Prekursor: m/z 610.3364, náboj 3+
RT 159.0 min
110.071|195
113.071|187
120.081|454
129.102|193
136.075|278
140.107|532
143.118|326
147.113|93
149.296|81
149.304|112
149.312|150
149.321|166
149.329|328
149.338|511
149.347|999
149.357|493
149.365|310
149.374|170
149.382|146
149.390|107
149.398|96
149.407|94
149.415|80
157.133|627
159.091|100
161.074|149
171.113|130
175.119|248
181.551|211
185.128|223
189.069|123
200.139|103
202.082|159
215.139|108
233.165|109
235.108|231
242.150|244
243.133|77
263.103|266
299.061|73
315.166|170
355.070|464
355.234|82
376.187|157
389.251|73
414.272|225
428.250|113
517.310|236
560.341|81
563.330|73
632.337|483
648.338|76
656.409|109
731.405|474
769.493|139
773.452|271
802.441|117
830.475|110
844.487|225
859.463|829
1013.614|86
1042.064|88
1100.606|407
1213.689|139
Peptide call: GMISNLLGK(prop)GAVDQLTR
Posterior probability: 0.90
Not ruled out: n/a
Formula: C78H137N23O25S
Mass error: -0.2 ppm
Explained intensity: 26%
Cleavages seen: 10 of 16
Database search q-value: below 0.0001
Organism: Homo sapiens
Residues whose order the peaks leave open: G1-M2, I3-L6, G8-K9, L15-T16
Annotated peaks:
175.12,y1
389.25,y3
517.31,y4
632.34,y5
731.41,y6
802.44,y7
859.46,y8
1100.61,y10
1213.69,y11
189.07,b2
648.34,b13-NH3^2+
161.07,a2
315.17,int. ISN
355.23,int. LGK(prop)
428.25,int. ISNL

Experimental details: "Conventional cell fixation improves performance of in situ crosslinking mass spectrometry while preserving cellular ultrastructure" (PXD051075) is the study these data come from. The study covers Escherichia coli and Homo sapiens. Recorded for this sample: strain: A549; material: cells; treatment: 4% formaldehyde fixation; dose: 1 mM labeling reagent; time: 30 min labeling; medium: Ham's F-12K with 10% FBS. The proteins underwent trypsin digestion. Mass spectrometer: Orbitrap Eclipse. Fragmentation method: HCD.